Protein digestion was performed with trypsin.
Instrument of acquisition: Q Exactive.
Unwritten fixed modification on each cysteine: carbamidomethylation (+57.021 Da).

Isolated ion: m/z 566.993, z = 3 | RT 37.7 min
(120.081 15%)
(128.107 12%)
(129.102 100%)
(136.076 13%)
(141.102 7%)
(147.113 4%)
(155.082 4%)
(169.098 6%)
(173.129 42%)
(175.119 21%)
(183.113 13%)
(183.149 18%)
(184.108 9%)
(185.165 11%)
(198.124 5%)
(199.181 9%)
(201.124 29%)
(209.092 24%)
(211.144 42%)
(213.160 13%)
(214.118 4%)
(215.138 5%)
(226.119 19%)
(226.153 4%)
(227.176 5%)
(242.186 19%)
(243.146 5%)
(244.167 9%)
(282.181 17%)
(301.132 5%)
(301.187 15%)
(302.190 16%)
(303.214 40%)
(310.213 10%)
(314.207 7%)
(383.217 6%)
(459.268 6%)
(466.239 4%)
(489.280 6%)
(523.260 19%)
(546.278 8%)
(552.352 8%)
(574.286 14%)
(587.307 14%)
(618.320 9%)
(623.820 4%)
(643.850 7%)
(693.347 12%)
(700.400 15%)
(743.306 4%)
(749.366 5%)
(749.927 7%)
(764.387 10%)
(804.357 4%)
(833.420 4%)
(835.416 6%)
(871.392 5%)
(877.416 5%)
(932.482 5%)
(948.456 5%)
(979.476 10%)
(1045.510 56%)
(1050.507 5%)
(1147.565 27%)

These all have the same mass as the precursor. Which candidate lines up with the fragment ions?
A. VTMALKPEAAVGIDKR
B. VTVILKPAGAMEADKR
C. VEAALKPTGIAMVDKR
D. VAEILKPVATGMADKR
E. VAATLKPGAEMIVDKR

B fits best.

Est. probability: 99%
Ion assignments: y1+ = 175.119 | y2+ = 303.214 | y4+ = 489.280 | y5+ = 618.320 | y6+ = 749.366 | y8+ = 877.416 | y9+ = 948.456 | y10+ = 1045.510 | y10++ = 523.260 | y11++ = 587.307 | y12++ = 643.850 | y13++ = 700.400 | y14++ = 749.927 | b2+ = 201.124 | b2-H2O+ = 183.113 | b3-H2O+ = 282.181 | a2+ = 173.129 | int(PAG) = 226.119 | int(TVI) = 314.207
Probably mixed in: NKPLVPAGSAAFYHAR (3+, m/z 566.97): b2+ = 243.146 | y3+ = 383.217 | y4+ = 546.278 | b5+ = 552.352 | y5+ = 693.347 | y6+ = 764.387 | y9+ = 979.476 | y10+ = 1050.507 | y11+ = 1147.565